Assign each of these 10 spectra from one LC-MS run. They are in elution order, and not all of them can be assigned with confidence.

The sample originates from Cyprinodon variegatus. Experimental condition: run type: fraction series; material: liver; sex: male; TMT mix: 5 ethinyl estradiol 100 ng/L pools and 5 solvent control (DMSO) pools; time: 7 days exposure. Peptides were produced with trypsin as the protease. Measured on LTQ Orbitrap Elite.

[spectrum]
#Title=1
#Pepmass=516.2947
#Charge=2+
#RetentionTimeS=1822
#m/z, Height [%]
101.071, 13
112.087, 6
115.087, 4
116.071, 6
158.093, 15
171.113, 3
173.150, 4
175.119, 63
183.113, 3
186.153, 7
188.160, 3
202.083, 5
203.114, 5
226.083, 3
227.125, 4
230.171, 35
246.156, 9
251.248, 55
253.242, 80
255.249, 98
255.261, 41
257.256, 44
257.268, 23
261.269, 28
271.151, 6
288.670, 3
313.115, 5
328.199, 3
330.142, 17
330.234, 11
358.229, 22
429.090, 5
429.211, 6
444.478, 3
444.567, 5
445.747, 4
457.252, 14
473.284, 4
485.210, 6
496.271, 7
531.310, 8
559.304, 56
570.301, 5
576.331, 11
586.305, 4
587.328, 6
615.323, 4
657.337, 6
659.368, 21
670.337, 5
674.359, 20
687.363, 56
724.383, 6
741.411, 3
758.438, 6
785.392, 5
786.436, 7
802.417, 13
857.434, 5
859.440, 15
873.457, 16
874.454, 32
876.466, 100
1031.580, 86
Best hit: (+229.16)-QSNQVAR
Conf.: probable
Chemical formula: C39[13C]4H75N14[15N]O14; Theoretical neutral mass: 1030.5722 Da; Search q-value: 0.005; Taxon: Cyprinodon variegatus
Peak identities:
1031.58 precursor
175.12 y1
559.30 b3
687.36 b4
230.17 whole tag
358.23 b1
659.37 a4
674.36 y6
330.14 int. SNQ
158.09 y1-NH3
101.07 Q immonium
330.23 a1
246.16 y2
531.31 a3
786.44 b5
758.44 a5
112.09 R-NH3 immonium
587.33 y5
429.21 int. SNQV
657.34 y6-NH3
570.30 y5-NH3
670.34 b4-NH3
473.28 y4
328.20 y3-NH3

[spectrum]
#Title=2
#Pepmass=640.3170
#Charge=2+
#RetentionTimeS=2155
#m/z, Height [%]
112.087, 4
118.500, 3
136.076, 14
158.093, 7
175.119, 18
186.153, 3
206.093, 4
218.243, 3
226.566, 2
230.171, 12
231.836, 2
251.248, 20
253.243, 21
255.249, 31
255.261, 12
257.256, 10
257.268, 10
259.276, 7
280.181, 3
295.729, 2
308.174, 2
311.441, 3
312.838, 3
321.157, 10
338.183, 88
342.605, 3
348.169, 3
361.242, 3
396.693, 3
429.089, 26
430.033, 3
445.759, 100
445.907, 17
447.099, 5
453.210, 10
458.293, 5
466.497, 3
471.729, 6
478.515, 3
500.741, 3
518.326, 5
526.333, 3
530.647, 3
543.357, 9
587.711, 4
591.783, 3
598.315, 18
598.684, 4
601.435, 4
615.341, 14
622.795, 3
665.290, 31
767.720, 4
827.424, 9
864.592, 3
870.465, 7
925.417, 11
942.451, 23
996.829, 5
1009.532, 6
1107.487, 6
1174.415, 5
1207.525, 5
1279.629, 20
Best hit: (+229.16)-NRDPDDYR
Conf.: possible
Peak identities:
338.18 y2
665.29 y5
942.45 b6
1279.63 precursor
598.32 b3-NH3
175.12 y1
136.08 Y immonium
615.34 b3
230.17 whole tag
925.42 b6-NH3
453.21 y3
321.16 y2-NH3
827.42 b5
158.09 y1-NH3
471.73 b6++
112.09 R-NH3 immonium

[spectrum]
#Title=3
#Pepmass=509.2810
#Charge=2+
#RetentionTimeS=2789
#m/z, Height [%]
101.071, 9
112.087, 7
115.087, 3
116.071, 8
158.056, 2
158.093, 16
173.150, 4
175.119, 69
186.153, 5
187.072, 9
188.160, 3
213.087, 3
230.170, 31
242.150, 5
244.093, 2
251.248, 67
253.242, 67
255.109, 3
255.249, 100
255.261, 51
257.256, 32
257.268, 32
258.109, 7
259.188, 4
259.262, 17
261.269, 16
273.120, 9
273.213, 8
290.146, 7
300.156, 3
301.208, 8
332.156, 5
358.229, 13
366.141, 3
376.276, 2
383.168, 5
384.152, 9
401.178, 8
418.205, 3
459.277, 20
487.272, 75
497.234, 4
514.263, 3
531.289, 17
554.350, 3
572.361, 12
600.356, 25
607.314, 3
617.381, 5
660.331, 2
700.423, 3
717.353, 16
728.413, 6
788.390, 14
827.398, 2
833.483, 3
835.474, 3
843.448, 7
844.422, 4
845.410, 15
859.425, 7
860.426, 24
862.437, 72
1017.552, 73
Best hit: (+229.16)-AGELQDR
Conf.: probable
Chemical formula: C39[13C]4H73N12[15N]O15; Theoretical neutral mass: 1016.5454 Da; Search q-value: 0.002; Taxon: Cyprinodon variegatus
Peak identities:
487.27 b3
1017.55 precursor
175.12 y1
230.17 whole tag
600.36 b4
459.28 a3
531.29 y4
717.35 y6
158.09 y1-NH3
358.23 b2
572.36 a4
273.12 y2-NH3
101.07 Q immonium
273.21 a1
401.18 y3-NH3
301.21 b1
112.09 R-NH3 immonium
843.45 b6
290.15 y2
728.41 b5
418.21 y3
300.16 int. GEL
700.42 a5
514.26 y4-NH3
660.33 y5

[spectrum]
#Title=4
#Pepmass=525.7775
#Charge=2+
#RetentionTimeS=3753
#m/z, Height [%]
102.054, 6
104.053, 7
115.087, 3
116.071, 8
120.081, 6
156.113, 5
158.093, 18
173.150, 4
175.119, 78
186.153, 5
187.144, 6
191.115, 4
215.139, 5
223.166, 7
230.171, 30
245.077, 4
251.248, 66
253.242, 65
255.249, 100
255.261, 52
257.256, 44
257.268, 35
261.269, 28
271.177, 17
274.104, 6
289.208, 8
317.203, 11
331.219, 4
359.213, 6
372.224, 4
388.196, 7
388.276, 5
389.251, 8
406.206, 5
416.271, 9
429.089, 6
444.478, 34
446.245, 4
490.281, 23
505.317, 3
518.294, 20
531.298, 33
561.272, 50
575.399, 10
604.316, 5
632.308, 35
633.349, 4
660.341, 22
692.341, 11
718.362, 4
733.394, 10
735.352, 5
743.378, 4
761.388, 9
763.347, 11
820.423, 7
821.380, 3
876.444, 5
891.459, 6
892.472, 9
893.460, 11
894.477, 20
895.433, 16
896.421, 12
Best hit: (+229.16)-ESDAMLR
Conf.: likely
Peak identities:
175.12 y1
561.27 b3
632.31 b4
230.17 whole tag
490.28 y4
158.09 y1-NH3
271.18 y2-NH3
763.35 b5
692.34 y6
104.05 M immonium
274.10 int. SDA
102.05 E immonium
359.21 b1
735.35 a5
604.32 a4
446.25 b2
331.22 a1

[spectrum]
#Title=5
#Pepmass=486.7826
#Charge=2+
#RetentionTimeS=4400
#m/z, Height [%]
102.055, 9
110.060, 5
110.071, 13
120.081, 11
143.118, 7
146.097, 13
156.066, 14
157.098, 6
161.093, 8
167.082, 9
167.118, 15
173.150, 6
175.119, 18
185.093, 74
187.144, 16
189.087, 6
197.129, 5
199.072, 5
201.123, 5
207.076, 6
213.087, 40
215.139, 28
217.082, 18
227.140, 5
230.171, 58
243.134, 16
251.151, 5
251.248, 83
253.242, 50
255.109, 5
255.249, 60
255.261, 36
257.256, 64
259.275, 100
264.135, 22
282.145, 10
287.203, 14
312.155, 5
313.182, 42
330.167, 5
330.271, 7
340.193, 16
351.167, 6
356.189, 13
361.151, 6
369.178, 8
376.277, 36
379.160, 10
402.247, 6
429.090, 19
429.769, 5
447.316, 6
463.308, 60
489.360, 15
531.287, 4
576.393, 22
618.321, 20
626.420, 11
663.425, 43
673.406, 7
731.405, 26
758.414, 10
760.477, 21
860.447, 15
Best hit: none found

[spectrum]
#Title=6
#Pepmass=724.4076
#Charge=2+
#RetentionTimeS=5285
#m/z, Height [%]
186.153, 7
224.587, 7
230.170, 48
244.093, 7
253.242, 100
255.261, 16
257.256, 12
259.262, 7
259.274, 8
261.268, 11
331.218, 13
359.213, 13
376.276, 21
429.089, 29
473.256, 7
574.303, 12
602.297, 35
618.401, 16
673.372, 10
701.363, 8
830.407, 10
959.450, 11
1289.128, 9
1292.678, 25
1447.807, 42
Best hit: (+229.16)-ENEVEELK(+229.16)
Conf.: probable
Chemical formula: C57[13C]8H108N12[15N]2O22; Theoretical neutral mass: 1446.7972 Da; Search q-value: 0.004; Taxon: Cyprinodon variegatus
Peak identities:
230.17 whole tag
1447.81 precursor
602.30 b3
376.28 y1
618.40 y3
359.21 b1
331.22 a1
574.30 a3
959.45 b6
830.41 b5
673.37 a4
701.36 b4
473.26 b2

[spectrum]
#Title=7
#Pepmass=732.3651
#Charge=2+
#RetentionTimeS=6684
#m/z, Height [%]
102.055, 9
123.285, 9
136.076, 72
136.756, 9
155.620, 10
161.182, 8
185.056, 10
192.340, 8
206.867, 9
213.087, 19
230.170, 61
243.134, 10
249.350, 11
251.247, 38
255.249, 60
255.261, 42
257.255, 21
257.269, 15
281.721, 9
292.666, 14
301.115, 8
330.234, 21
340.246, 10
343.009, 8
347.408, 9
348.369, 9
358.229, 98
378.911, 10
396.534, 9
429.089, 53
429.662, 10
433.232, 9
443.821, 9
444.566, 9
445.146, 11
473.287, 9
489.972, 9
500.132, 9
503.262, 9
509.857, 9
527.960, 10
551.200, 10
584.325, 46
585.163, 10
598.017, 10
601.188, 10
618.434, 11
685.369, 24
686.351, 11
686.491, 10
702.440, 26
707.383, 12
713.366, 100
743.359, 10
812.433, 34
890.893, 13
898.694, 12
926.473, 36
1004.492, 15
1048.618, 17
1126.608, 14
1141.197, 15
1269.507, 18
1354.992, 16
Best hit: (+229.16)-QPEEVNNYEI
Conf.: possible
Peak identities:
713.37 b4
358.23 b1
136.08 Y immonium
230.17 whole tag
584.33 b3
926.47 b6
812.43 b5
685.37 a4
330.23 a1
243.13 y2-H2O
102.06 E immonium

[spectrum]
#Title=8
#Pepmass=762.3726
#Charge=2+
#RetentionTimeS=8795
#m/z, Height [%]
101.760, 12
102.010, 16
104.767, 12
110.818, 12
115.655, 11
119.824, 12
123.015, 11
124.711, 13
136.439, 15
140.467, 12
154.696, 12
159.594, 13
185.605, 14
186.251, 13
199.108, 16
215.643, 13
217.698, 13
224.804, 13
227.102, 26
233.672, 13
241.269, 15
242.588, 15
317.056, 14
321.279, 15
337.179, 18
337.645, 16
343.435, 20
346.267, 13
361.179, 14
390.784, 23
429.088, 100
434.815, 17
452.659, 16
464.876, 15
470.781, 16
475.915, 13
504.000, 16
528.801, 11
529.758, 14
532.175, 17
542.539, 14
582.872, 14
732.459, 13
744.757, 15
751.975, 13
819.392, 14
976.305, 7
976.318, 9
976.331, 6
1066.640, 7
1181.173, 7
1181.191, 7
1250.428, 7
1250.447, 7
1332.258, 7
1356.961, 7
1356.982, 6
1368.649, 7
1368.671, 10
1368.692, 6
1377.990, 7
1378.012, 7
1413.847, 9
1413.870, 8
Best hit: (+42.01)-LFSDVTNQEVSSR
Conf.: possible
Peak identities:
819.39 b7
1368.65 y12

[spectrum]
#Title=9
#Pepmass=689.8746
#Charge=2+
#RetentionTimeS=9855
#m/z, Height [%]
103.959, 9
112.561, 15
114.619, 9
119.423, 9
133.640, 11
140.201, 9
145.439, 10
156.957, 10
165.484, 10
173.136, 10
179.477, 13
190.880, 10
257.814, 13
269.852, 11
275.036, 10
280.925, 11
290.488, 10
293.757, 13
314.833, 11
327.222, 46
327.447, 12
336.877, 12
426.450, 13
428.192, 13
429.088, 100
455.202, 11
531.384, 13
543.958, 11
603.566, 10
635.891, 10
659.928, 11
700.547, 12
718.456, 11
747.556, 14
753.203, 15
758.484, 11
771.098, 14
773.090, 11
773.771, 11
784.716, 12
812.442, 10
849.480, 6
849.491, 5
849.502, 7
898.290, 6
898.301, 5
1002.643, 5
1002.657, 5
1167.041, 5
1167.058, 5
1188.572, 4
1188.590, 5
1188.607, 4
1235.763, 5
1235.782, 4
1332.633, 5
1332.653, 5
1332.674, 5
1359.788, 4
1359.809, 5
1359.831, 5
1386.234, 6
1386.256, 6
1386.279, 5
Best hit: no confident match

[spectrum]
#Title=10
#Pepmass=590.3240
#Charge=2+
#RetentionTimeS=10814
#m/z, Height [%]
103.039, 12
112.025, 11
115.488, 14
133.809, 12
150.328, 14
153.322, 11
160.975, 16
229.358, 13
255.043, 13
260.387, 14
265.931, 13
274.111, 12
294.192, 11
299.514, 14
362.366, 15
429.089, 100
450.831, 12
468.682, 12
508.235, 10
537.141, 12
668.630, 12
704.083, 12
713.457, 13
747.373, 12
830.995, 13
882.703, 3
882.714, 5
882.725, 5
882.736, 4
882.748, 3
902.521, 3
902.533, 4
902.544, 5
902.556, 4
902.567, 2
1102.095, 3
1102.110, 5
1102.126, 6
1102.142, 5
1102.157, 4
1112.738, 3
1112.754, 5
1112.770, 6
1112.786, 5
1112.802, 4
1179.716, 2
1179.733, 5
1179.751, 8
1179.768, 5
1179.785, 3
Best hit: no peptide assigned